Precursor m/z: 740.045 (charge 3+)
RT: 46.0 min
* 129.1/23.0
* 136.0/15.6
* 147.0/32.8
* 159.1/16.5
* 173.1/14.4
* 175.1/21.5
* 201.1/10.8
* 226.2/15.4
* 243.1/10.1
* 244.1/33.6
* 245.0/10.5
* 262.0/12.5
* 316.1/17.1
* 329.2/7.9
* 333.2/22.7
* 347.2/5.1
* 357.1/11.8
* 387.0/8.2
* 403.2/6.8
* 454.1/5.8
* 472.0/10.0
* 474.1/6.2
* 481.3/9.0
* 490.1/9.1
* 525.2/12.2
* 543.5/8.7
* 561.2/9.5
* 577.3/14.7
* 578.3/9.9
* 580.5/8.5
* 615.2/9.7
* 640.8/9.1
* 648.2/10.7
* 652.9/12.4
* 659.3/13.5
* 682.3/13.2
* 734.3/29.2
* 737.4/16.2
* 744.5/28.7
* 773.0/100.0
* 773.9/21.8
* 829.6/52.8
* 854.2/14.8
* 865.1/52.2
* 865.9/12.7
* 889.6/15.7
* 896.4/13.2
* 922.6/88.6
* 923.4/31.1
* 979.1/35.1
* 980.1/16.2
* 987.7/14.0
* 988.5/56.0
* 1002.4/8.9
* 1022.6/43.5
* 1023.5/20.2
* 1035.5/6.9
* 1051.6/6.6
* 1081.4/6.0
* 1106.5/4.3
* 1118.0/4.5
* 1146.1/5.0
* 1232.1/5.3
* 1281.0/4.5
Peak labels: 333.2 y2 | 577.3 y4 | 648.2 y5 | 454.1 y7^2 | 1035.5 y8 | 744.5 y12^2 | 773.0 y13^2 | 829.6 y14^2 | 865.1 y15^2 | 922.6 y16^2 | 979.1 y17^2 | 1022.6 y18^2 | 682.3 y18^3 | 175.1 b2 | 262.0 b3 | 490.1 b5 | 561.2 b6 | 580.5 b17^3 | 129.1 y1-18 | 316.1 y2-17 | 244.1 b3-18 | 357.1 b4-18 | 347.2 a4 | 147.0 y1 or a2 | 734.3 parent-18^3 | 159.1 imm W
Peptide call: SSSLDALGPARKEEEAPFWK
Match confidence: 0.99
Modifications: none
Chemical formula: C99H152N26O32
Monoisotopic mass: 2217.1066 Da
Backbone bonds with an ion: 13 of 19
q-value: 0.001
Protein match: Uncharacterized protein C1orf198 homolog (Q8C3W1)
Position in protein: 174-193
Neutral mass: 2217.113 Da
Stretches of unproven order: P9-K12, W19-K20

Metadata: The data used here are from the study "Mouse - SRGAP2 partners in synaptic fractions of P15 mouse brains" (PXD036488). The sample under study is from Mus musculus. Sample details: strain: Swiss; material: brain synaptic membrane fraction; time: postnatal day 15; extract: co-immunoprecipitation, on-bead tryptic digest. The peptides result from digestion with trypsin. Run on Orbitrap Fusion, fragmented with HCD. Low-resolution MS/MS; allow 0.5 m/z on fragment masses.